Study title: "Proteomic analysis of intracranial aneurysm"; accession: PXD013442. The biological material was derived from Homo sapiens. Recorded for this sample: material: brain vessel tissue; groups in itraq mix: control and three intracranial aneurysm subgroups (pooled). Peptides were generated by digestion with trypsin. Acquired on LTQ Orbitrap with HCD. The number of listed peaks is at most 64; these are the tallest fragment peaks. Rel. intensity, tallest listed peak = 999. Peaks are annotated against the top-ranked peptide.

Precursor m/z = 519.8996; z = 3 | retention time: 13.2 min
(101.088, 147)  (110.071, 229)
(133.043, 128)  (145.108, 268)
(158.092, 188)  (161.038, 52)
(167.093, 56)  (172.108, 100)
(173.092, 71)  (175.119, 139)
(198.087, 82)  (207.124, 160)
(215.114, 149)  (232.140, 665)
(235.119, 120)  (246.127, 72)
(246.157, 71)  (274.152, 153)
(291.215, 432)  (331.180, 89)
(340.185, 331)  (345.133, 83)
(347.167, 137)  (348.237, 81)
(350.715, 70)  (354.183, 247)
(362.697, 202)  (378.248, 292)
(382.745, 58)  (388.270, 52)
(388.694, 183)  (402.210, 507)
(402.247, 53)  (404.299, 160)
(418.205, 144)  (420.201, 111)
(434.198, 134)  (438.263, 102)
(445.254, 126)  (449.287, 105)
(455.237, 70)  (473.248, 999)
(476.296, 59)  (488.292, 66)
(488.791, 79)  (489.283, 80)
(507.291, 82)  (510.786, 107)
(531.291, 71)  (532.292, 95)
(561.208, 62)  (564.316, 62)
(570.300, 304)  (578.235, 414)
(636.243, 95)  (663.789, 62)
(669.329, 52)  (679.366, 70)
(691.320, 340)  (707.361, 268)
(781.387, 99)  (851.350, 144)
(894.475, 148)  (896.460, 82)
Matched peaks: 175.119 -> y1 +R; 232.140 -> y2 +G; 347.167 -> y3 +N[+0.9840]; 418.205 -> y4 +A; 578.235 -> y5 +C[+57.0215]; 691.320 -> y6 +I; 851.350 -> y7 +C[+57.0215]; 274.152 -> b1 +[+144.1021]-E; 402.210 -> b2 +Q; 473.248 -> b3 +A; 570.300 -> b4 +P; 707.361 -> b5 +H; 354.183 -> b5^2; 434.198 -> b6^2 +C[+57.0215]; 663.789 -> b10^2; 158.092 -> y1-NH3; 215.114 -> y2-NH3; 561.208 -> y5-NH3; 455.237 -> b3-H2O; 246.157 -> a1; 445.254 -> a3; 679.366 -> a5; 207.124 -> PH-CO internal; 235.119 -> PH internal; 110.071 -> Imm-H; 133.043 -> Imm-C(cam); 145.108 -> tag ion
Plausible peptides:
1. [+144.1021]-EQAPHC[+57.0215]IC[+57.0215]AN[+0.9840]GR: fairly high
Taxon: Homo sapiens